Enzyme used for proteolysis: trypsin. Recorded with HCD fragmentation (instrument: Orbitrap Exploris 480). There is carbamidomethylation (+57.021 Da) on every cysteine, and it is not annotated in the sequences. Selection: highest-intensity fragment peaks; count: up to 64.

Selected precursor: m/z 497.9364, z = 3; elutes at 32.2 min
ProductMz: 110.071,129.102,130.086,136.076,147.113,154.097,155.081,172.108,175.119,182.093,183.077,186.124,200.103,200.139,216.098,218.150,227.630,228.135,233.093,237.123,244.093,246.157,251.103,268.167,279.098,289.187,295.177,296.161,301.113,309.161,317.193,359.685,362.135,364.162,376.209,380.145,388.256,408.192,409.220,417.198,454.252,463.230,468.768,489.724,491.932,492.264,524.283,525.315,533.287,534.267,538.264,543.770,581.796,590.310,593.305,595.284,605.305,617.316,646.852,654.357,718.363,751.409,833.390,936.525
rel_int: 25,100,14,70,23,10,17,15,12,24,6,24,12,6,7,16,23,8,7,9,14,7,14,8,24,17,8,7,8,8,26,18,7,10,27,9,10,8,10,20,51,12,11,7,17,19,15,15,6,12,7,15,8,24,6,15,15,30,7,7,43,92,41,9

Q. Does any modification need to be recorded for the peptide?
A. No reportable modification.

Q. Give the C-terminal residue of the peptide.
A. That is lysine (K).

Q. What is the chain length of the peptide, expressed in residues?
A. The peptide has 14 residues.

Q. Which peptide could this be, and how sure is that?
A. QAINEGKPEHVAAK
Estimated confidence: 99%

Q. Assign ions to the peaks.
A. {"147.113": "y1", "218.150": "y2", "289.187": "y3", "388.256": "y4", "525.315": "y5", "654.357": "y6", "751.409": "y7", "376.209": "y7^2+", "936.525": "y9", "468.768": "y9^2+", "533.287": "y10^2+", "590.310": "y11^2+", "646.852": "y12^2+", "200.103": "b2", "129.102": "y1-18", "130.086": "y1-17", "200.139": "y2-18", "524.283": "y10-18^2+", "581.796": "y11-17^2+", "182.093": "b2-18", "183.077": "b2-17", "295.177": "b3-18", "296.161": "b3-17", "409.220": "b4-18", "538.264": "b5-18", "595.284": "b6-18", "543.770": "b10-18^2+", "593.305": "b11-18^2+", "172.108": "a2", "491.932": "precursor-18^3+", "492.264": "precursor-17^3+", "186.124": "int GK", "216.098": "int NE-28", "228.135": "int IN", "244.093": "int NE", "301.113": "int NEG", "364.162": "int PEH", "463.230": "int PEHV", "534.267": "int PEHVA", "605.305": "int PEHVAA", "110.071": "immonium H"}

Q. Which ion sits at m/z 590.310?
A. The peak at m/z 590.310 is the ion y11^2+, which here means the last 11 residues (NEGKPEHVAAK), charge 2+.